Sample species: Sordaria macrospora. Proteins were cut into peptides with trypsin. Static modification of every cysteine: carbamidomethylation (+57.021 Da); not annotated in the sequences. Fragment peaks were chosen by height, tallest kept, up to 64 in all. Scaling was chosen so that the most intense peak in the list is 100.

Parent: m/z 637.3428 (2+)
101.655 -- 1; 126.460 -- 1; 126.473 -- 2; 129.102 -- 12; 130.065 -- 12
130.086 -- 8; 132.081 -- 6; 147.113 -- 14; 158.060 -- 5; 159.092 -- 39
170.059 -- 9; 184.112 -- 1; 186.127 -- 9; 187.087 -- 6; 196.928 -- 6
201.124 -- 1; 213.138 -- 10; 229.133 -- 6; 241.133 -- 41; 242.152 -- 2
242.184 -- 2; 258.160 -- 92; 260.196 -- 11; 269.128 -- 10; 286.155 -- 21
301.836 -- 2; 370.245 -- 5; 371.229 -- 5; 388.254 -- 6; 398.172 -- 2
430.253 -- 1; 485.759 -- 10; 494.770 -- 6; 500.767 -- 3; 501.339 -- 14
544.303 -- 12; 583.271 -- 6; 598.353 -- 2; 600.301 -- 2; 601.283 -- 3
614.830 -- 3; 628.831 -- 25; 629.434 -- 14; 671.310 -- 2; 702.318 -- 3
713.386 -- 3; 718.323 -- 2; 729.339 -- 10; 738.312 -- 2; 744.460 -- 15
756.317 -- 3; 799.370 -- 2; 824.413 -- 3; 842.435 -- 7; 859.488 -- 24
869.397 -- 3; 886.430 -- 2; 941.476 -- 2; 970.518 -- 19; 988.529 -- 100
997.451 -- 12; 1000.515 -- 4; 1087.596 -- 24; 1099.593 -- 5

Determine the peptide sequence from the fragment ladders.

The precursor at m/z 637.3428 with charge 2+ has a neutral mass of 1272.671 Da.

y series, C-terminal end first, starting from the mass of water plus a proton (19.018):
y1 147.113: +128.095 = K
y2 260.196: +113.083 = L/I
y3 388.254: +128.058 = Q
y4 501.339: +113.085 = L/I
y5 629.434: +128.095 = K
y6 744.460: +115.026 = D
y7 859.488: +115.028 = D
y8 988.529: +129.041 = E
y9 1087.596: +99.067 = V
From: last y ion; to: whole peptide (MH+); difference: 186.08 = W

The b ions, taken from the N-terminus, build up from a proton (1.007):
b2 286.155: +285.148 = a gap that may be E + R, or V + W (this step gives no order)
b 886.430: +600.275 = a gap of unknown composition
What is left from the last b ion to MH+ less water: 369.24 = a gap of unknown composition

This spectrum was matched to WVEDDKLQLK, which has a computed mass of 1272.671 Da. Caveat: nothing in these steps tells L from I.

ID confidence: almost certain, 99%
Peak annotations: y(1)-H2O = 129.10, y(1)-NH3 = 130.09, y(1) = 147.11, imm(W) = 159.09, internal LQ = 242.15, y(2)-H2O = 242.18, a(2) = 258.16, y(2) = 260.20, b(2) = 286.16, y(3)-H2O = 370.25, y(3)-NH3 = 371.23, y(3) = 388.25, y(8)-H2O^2 = 485.76, y(8)^2 = 494.77, y(4) = 501.34, y(9)^2 = 544.30, p-NH3^2 = 628.83, y(5) = 629.43, y(6) = 744.46, b(6)-NH3 = 756.32, y(7) = 859.49, b(7)-NH3 = 869.40, b(7) = 886.43, y(8)-H2O = 970.52, y(8) = 988.53, y(9) = 1087.60